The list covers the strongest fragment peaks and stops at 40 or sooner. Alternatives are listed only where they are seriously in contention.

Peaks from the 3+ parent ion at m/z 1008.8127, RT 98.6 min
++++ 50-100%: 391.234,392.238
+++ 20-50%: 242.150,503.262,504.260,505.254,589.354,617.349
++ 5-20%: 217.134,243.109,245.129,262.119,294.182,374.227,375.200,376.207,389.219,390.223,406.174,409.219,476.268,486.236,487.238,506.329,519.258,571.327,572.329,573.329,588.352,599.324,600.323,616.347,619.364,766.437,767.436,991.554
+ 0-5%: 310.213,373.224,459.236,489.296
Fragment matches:
- y3, 409.219
- b2, 243.109
- b3, 406.174
- b4, 519.258
- b5-18, 600.323
Candidate: NQYLVLGVGTNPNGDHM[Oxidation]AFGVNSVDSFR (0.60); or none of these (0.40)

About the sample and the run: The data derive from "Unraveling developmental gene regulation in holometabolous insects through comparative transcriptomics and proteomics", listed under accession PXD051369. Sample from Bombyx mori. Experimental condition: material: whole animal; time: egg, freshly laid (white); stage: egg. The proteins had been digested by trypsin. How were the spectra acquired? On Orbitrap Exploris 480, using HCD.